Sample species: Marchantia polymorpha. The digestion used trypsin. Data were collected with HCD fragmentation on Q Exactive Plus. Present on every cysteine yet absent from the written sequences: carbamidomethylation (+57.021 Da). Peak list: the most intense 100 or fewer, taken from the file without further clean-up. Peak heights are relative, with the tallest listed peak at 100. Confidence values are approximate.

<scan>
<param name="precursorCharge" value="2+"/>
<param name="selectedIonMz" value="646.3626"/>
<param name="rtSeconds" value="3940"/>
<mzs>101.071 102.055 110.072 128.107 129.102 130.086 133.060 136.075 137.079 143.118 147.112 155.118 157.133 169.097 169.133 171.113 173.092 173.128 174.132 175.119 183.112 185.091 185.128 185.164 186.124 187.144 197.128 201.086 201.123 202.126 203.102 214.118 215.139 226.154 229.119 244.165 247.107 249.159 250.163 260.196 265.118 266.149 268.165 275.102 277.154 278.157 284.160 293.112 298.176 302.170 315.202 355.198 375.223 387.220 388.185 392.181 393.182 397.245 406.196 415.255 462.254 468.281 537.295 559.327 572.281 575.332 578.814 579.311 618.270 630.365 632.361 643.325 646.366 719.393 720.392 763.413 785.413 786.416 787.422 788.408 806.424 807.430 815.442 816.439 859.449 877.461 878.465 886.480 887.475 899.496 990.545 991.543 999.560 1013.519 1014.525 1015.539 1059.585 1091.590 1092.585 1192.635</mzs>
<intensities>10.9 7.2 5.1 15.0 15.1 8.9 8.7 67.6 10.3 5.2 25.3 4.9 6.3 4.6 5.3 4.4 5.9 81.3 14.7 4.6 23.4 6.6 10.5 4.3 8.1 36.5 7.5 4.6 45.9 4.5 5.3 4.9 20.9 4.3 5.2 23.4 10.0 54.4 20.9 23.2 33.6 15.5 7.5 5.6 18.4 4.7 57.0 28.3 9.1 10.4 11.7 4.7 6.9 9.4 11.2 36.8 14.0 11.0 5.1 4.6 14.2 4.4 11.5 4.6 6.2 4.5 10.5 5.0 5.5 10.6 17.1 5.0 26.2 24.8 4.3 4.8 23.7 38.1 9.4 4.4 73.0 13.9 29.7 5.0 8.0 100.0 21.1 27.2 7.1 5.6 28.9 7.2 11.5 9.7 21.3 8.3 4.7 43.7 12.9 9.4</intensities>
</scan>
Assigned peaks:
m/z 129.102: y1-H2O
m/z 130.086: y1-NH3
m/z 143.118: int. GL-CO
m/z 147.112: y1
m/z 157.133: int. LA-CO
m/z 171.113: int. GL
m/z 173.128: a2
m/z 174.132: a2 13C
m/z 183.112: b2-H2O
m/z 185.091: int. TT-H2O
m/z 185.128: int. LA
m/z 187.144: int. TL-CO
m/z 197.128: int. TL-H2O
m/z 201.123: b2
m/z 202.126: b2 13C
m/z 203.102: int. TT
m/z 215.139: int. TL
m/z 229.119: int. DL
m/z 260.196: y2
m/z 284.160: b3-H2O
m/z 302.170: b3
m/z 375.223: y3
m/z 387.220: int. TTLA
m/z 397.245: b4-H2O
m/z 415.255: b4
m/z 462.254: y4
m/z 468.281: b5-H2O
m/z 537.295: y11-H2O++
m/z 632.361: y6
m/z 719.393: y7
m/z 720.392: y7 13C
m/z 788.408: y8-H2O
m/z 806.424: y8
m/z 807.430: y8 13C
m/z 859.449: y9-H2O
m/z 877.461: y9
m/z 878.465: y9 13C
m/z 990.545: y10
m/z 991.543: y10 13C
m/z 1091.590: y11
m/z 1092.585: y11 13C
m/z 1192.635: y12
Rank 1: VTTLASSGLSDLK (prob. 0.90)
Theoretical neutral mass: 1290.7031 Da | Precursor error: +5.8 ppm | Neutral mass: 1290.711 Da | Order not shown by the fragments: G8-L9